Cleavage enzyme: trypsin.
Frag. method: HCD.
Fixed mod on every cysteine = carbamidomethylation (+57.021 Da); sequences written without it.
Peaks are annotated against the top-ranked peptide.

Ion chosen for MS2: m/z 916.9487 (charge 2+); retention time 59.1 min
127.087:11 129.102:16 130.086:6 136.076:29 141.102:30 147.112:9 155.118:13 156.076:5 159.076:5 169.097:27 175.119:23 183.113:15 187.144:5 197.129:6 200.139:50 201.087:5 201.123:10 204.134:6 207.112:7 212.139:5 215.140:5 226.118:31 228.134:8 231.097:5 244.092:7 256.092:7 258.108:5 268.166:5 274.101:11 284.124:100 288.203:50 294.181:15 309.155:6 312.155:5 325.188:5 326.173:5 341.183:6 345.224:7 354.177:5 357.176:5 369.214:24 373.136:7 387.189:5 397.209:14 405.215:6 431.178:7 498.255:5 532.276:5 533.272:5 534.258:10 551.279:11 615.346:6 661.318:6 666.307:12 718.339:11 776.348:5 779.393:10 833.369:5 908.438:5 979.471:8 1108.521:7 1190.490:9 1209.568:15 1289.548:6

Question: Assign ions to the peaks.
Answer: 147.112: y1; 294.181: y2; 551.279: y4; 666.307: y5; 779.393: y6; 908.438: y7; 979.471: y8; 1108.521: y9; 1209.568: y10; 228.134: b2; 325.188: b3; 129.102: y1-H2O; 130.086: y1-NH3; 405.215: y3-H2O; 533.272: y4-H2O; 534.258: y4-NH3; 200.139: a2; 284.124: internal PAD; 357.176: internal IDQ; 373.136: internal DQE; 397.209: internal LPAD; 431.178: internal TEAE; 498.255: internal PADIT

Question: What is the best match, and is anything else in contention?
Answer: NLPADITEAEIDQEFK (0.99)

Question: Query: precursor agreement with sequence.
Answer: The error is -0.6 ppm, given a calculated m/z of 916.9493.